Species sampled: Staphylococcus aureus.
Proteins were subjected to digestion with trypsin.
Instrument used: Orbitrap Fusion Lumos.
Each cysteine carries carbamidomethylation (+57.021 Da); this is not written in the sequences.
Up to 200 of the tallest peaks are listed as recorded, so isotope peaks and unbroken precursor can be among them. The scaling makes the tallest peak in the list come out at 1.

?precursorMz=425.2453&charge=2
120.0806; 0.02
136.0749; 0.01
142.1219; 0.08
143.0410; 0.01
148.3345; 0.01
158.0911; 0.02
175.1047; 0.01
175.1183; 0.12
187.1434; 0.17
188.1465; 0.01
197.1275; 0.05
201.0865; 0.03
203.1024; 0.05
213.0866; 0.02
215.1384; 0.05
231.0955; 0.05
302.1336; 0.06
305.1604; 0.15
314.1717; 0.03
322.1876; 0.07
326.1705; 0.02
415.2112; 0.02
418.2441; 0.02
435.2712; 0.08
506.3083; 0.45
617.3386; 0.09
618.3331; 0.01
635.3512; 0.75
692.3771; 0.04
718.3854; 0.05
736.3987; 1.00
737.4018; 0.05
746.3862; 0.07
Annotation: 175.1183 (y1 +R), 322.1876 (y2 +F), 435.2712 (y3 +I), 506.3083 (y4 +A), 635.3512 (y5 +E), 736.3987 (y6 +T), 215.1384 (b2 +IT), 158.0911 (y1-NH3), 305.1604 (y2-NH3), 418.2441 (y3-NH3), 617.3386 (y5-H2O), 718.3854 (y6-H2O), 197.1275 (b2-H2O), 326.1705 (b3-H2O), 187.1434 (a2), 201.0865 (internal EA), 203.1024 (internal TE-CO), 213.0866 (internal TE-H2O), 231.0955 (internal TE), 302.1336 (internal TEA), 314.1717 (internal EAI), 120.0806 (immonium F), 188.1465 (a2 iso1), 737.4018 (y6 iso1)
Proposed peptides:
  ITEAIFR	very high, 99%
PTMs: none
Formula: C39H64N10O11
Monoisotopic mass: 848.4756 Da
Error: +0.5 ppm
Explained intensity: 93%
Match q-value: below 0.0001
Protein match: L-lactate dehydrogenase 1 (ldh1, P65255)
Position in protein: 243-249